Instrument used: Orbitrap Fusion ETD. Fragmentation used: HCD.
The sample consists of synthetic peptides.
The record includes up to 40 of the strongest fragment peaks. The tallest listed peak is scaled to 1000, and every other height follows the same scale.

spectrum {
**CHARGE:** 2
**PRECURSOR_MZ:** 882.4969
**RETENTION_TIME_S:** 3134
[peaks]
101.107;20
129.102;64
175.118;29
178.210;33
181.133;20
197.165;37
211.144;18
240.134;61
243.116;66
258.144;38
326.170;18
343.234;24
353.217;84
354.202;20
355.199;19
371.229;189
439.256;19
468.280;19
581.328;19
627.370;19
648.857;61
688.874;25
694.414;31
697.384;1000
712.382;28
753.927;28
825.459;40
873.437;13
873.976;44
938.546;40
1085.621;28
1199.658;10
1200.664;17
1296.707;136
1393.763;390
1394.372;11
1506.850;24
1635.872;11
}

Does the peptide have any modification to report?
No modifications to list.

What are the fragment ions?
101.11 = a(1) | 175.12 = y(1) | 211.14 = internal-IP | 240.13 = b(2)-H2O | 258.14 = b(2) | 343.23 = a(3) | 353.22 = b(3)-H2O | 354.20 = b(3)-NH3 | 371.23 = b(3) | 468.28 = b(4) | 648.86 = y(10)^2+ | 688.87 = y(11)-NH3^2+ | 697.38 = y(11)^2+ | 712.38 = y(5) | 753.93 = y(12)^2+ | 825.46 = y(6) | 873.98 = precursor-NH3^2+ | 938.55 = y(7) | 1085.62 = y(8) | 1296.71 = y(10) | 1393.76 = y(11) | 1506.85 = y(12) | 1635.87 = y(13)

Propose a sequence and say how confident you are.
KEIPPNFLLFNLYR (firm, 99%)

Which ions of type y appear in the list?
y1, y5, y6, y7, y8, y10, y11, y12 and y13.

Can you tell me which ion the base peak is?
m/z: 697.384 | Ion: y(11)^2+ | Description: the last 11 residues (PPNFLLFNLYR), charge 2+

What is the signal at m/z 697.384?
m/z 697.384 = y(11)^2+; the last 11 residues (PPNFLLFNLYR), charge 2+.

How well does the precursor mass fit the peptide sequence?
The theoretical value, m/z 882.4958, yields a relative error of +1.3 ppm.